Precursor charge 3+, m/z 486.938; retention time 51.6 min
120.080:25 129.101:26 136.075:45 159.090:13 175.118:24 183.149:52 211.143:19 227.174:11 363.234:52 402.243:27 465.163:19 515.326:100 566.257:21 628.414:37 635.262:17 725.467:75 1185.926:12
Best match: M(+15.99)TDTIGVPILLNR
Posterior probability: 0.99
Modifications: oxidation on M1; Formula: C63H111N17O20S; Monoisotopic mass: 1457.7912 Da; Matched intensity: 75%; Backbone bonds with an ion: 7 of 12; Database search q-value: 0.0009; Organism: Caenorhabditis elegans; Precursor neutral mass: 1457.792 Da
Assignments:
- y1+, 175.118
- PI-CO internal, 183.149
- PI internal, 211.143
- IL internal, 227.174
- y6++, 363.234
- y3+, 402.243
- b4+, 465.163
- y4+, 515.326
- y5+, 628.414
- b6+, 635.262
- y6+, 725.467

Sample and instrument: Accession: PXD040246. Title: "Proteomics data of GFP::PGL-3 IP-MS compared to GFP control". Taxonomy: Caenorhabditis elegans. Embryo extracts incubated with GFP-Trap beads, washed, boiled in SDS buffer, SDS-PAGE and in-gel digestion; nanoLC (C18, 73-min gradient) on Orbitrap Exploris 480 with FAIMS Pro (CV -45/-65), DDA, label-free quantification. Sample details: material: embryos; treatment: heat stress (26 °C); extract: GFP-Trap immunoprecipitation. Protease: trypsin. Acquisition details: instrument Orbitrap Exploris 480, fragmentation HCD.